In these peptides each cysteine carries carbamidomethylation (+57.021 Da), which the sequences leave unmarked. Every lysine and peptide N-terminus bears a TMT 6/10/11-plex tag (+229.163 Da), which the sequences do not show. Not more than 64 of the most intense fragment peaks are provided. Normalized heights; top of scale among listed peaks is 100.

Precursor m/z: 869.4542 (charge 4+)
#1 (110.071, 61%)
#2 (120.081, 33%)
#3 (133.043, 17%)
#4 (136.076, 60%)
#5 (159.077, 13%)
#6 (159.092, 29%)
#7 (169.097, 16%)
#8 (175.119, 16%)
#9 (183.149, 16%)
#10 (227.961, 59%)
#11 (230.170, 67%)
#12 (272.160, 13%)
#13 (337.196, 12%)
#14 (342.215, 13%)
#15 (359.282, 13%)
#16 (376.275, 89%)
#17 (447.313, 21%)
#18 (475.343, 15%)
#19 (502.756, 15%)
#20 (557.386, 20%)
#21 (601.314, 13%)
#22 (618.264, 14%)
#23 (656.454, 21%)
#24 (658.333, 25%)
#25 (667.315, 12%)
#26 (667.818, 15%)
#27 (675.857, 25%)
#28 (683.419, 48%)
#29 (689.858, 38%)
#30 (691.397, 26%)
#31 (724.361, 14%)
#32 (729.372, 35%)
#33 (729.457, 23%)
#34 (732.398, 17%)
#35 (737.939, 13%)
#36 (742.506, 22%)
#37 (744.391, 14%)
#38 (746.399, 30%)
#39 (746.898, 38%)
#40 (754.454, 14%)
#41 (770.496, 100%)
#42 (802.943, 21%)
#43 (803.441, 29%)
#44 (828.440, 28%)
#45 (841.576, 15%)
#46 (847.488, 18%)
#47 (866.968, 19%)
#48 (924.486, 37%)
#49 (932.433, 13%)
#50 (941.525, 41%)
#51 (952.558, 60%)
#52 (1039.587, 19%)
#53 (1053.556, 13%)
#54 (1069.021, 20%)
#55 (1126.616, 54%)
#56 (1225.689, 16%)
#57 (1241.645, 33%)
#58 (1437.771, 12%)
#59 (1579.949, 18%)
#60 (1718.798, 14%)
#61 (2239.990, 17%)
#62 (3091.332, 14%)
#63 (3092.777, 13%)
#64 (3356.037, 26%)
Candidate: NAADGAVLWNHLIQDCELVSSPTAPLLNAR [very high, 99%]
Mods: only the fixed ones | Theoretical neutral mass: 3473.7928 Da | Mass error: -1.5 ppm | Matched intensity: 49% | Bond coverage: 19 of 29 | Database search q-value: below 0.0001 | Protein match: Probable E3 ubiquitin-protein ligase HERC2 (HERC2, Q9VR91) | Organism: Drosophila melanogaster | Precursor neutral mass: 3473.788 Da
Peak annotations:
mz,ion
230.170,cleaved tag
110.071,immonium H
952.558,y9
1126.616,y11
683.419,y6
941.525,b8
746.898,b12++ iso1
689.858,b11++
924.486,b15++
729.372,b6
1241.645,b10
746.399,b12++
803.441,b13++ iso1
159.092,immonium W
828.440,b7
658.333,b5
802.943,b13++
1069.021,b17++
1039.587,y10
866.968,b14++
133.043,immonium C(cam)
175.119,y1
169.097,int(AP)
1225.689,y12
754.454,y7
342.215,y6++
601.314,b4

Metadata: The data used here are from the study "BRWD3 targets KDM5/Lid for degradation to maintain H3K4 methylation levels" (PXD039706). Sample source (organism): Drosophila melanogaster. Sample conditions: material: embryos; time: 18-24 h after egg laying; extract: anti-HA immunoprecipitation; mixed conditions: BRWD3-HA IP and Oregon-R control IP, 3 replicates each. Cleaved with trypsin. Instrument and fragmentation method: Orbitrap Fusion, HCD.